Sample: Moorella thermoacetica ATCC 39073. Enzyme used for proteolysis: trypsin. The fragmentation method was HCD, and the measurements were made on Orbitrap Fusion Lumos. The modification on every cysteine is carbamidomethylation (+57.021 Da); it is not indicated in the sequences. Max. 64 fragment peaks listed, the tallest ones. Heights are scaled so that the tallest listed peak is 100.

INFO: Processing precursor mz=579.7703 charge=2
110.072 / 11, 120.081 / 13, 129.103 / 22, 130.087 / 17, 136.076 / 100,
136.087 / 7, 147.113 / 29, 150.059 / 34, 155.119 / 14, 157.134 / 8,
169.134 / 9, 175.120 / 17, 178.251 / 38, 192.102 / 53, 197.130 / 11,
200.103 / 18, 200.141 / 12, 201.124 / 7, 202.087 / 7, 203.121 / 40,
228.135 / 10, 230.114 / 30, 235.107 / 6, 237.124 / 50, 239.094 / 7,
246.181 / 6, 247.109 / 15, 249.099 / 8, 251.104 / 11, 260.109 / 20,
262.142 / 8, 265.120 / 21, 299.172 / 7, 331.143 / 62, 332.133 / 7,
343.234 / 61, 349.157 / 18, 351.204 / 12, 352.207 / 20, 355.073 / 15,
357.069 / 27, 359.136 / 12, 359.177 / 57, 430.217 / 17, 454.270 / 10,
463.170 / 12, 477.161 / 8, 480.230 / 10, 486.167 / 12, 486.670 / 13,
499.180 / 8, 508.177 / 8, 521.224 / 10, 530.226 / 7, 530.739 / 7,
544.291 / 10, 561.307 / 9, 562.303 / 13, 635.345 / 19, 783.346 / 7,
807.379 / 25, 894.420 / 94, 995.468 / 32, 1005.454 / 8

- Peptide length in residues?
  The peptide has 10 residues.

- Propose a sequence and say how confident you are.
  * YTSGDYEPVK: 99%

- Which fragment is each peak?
  immonium Y at 136.076 | y8 at 894.420 | y3 at 343.234 | a2 at 237.124 | y9 at 995.468 | y1 at 147.113 | y1-H2O at 129.103 | b2 at 265.120 | y5 at 635.345 | y1-NH3 at 130.087 | b2-H2O at 247.109 | y4-H2O at 454.270 | y2 at 246.181